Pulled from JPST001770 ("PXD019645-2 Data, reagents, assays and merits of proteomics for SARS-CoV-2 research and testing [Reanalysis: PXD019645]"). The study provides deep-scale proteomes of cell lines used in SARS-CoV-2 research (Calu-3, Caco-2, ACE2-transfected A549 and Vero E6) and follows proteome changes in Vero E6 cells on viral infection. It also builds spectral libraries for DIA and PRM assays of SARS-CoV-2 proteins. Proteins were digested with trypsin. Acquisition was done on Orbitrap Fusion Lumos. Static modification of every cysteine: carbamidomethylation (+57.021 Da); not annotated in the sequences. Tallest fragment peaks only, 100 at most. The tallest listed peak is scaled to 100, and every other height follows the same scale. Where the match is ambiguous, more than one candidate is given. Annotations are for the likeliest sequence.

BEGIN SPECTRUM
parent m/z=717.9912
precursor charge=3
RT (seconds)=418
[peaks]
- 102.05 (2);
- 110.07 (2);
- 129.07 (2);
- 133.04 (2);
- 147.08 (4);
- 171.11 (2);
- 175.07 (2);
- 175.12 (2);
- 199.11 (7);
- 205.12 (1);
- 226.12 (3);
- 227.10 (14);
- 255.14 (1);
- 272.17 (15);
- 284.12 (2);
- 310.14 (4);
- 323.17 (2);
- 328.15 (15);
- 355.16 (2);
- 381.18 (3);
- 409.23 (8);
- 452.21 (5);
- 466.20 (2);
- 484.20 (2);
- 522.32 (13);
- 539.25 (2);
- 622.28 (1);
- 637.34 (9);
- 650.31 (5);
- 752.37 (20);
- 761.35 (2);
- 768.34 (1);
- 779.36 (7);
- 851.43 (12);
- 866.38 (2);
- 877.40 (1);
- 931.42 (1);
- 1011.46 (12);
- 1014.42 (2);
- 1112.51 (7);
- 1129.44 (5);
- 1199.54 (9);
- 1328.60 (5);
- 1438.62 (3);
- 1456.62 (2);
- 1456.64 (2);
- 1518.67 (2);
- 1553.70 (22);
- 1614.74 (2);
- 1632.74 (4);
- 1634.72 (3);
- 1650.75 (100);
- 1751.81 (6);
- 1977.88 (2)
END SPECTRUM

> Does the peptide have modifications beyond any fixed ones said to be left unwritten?
Negative.

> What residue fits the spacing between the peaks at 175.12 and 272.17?
Observed difference: 97.05. Matching residue: proline (P). Residue mass: 97.05.

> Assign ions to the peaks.
y1 (175.12); y2 (272.17); y3 (409.23); y3(2+) (205.12); y4 (522.32); y5 (637.34); y6 (752.37); y7 (851.43); y8 (1011.46); y9 (1112.51); y10 (1199.54); y11 (1328.60); y12 (1456.64); y13 (1553.70); y14 (1650.75); y15 (1751.81); b2 (175.07); y2-17 (255.14); y12-18 (1438.62); y14-18 (1632.74); b5-18 (484.20); a2 (147.08); internal-TP-28 (171.11); internal-TP (199.11); internal-PQ (226.12); internal-PE (227.10); internal-PET-18 (310.14); internal-PPQ (323.17); internal-PET (328.15); internal-PQE (355.16); internal-PPQE (452.21); internal-PPQES (539.25); internal-PETPPQ (650.31); E immonium (102.05); H immonium (110.07); C(cam) immonium (133.04)

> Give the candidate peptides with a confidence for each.
SSPETPPQESTCVDDIHPR, 0.99

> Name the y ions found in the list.
y1, y2, y3, y4, y5, y6, y7, y8, y9, y10, y11, y12, y13, y14 and y15.

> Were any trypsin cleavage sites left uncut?
Missed sites: 0.